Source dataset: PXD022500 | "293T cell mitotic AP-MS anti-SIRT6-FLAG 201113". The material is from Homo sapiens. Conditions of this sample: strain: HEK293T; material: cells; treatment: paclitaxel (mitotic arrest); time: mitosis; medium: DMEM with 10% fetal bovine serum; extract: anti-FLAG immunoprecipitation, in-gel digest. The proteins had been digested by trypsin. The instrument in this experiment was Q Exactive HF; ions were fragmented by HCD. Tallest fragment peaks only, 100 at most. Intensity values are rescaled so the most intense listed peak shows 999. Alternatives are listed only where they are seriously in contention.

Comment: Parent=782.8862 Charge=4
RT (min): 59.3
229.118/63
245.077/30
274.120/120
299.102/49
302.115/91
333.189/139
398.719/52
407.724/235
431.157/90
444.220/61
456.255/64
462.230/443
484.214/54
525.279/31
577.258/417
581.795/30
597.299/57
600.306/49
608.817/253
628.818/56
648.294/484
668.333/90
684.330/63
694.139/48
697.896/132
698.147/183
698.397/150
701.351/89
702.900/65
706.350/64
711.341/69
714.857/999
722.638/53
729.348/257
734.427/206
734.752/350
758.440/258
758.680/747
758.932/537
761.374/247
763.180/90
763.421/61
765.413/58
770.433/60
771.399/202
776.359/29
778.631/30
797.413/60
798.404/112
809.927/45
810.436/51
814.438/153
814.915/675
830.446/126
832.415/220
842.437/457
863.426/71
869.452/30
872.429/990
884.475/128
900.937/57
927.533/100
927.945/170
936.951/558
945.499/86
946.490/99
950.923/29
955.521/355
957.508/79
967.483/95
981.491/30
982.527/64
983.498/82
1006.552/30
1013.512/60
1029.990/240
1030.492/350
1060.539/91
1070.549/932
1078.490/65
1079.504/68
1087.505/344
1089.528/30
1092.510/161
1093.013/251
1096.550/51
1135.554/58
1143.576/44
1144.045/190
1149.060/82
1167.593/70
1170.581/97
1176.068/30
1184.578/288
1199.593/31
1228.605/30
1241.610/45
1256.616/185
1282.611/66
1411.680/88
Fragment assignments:
- y3 +ASR, 333.189
- y4 +E, 462.230
- y5 +D, 577.258
- y6 +A, 648.294
- y7 +L, 761.374
- y8 +A, 832.415
- y9 +L, 945.499
- y11 2+ +RD, 608.817
- y13 2+ +PD, 714.857
- y14 2+ +L, 771.399
- y15 2+ +S, 814.915
- y16 2+ +D, 872.429
- y17 2+ +E, 936.951
- y18 2+ +W, 1029.990
- y19 2+ +D, 1087.505
- y20 2+ +L, 1144.045
- y25 3+, 981.491
- b4, 456.255
- b6 +D(+57.02)T, 729.348
- b7 +I, 842.437
- b8 +L, 955.521
- b9 +D, 1070.549
- b10 +W, 1256.616
- b10 2+, 628.818
- b18 2+, 1092.510
- b19 2+ +L, 1149.060
- b20 2+ +A, 1184.578
- y4-H2O, 444.220
- y11-NH3, 1199.593
- y11-NH3 2+, 600.306
- y13-NH3, 1411.680
- y13-NH3 2+, 706.350
- y16-H2O 2+, 863.426
- y17-H2O 2+, 927.945
- y19-H2O 2+, 1078.490
- b6-H2O, 711.341
- b11-H2O 2+, 684.330
- b20-NH3 2+, 1176.068
- a7, 814.438
- prec-NH3 4+, 778.631
- internal LD, 229.118
- internal ED, 245.077
- internal DW-CO, 274.120
- internal DW, 302.115
- internal DWE, 431.157
- internal PDRD, 484.214
- internal PDRDL, 597.299
- internal PDRDLA, 668.333
- y18 2+ 13C, 1030.492
- b18 2+ 13C, 1093.013
Candidates, best first:
1. GELRD(+57.02)TILDWEDSLPDRDLALADEASR, 0.65
2. GE(+57.02)LRDTILDWEDSLPDRDLALADEASR, 0.05